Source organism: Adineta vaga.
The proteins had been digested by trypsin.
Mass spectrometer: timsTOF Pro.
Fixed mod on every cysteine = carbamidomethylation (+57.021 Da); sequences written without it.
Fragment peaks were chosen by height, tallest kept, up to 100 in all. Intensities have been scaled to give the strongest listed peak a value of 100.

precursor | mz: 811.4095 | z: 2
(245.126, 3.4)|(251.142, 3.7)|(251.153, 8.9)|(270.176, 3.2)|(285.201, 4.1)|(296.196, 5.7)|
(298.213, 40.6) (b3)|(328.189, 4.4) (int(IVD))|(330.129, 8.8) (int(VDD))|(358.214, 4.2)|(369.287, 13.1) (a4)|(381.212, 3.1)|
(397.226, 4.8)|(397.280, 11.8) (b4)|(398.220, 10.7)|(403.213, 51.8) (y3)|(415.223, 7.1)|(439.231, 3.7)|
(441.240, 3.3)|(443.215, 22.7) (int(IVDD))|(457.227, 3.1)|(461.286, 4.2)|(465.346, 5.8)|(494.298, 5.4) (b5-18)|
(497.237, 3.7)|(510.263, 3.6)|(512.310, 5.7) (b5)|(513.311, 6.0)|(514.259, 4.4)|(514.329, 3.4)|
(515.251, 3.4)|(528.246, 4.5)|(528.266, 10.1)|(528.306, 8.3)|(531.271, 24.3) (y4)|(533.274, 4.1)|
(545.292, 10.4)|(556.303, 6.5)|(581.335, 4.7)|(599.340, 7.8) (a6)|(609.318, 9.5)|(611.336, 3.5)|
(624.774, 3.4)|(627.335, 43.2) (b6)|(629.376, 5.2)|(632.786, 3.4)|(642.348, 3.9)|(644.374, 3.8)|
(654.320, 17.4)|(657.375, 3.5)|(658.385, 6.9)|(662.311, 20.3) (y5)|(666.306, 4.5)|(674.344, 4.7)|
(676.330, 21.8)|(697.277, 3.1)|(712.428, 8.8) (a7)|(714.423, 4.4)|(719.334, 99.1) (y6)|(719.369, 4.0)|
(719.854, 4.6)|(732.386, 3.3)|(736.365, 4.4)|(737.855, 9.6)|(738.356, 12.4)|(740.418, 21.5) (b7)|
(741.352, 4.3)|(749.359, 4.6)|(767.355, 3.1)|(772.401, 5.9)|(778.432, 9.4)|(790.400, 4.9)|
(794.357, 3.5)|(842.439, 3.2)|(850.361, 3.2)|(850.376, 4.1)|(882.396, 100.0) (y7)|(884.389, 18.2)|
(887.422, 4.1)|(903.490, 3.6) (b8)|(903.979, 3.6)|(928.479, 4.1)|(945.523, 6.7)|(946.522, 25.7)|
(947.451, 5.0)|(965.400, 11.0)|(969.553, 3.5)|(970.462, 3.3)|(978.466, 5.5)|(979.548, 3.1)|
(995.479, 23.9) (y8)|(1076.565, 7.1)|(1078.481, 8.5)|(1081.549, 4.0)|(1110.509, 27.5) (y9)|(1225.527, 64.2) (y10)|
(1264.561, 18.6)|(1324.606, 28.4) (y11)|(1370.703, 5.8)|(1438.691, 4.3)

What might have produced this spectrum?
LAIVDDIYGMQPMR
Reliability: 0.99

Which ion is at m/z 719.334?
The peak at m/z 719.334 belongs to y6, i.e. the last 6 residues (GMQPMR), charge 1+.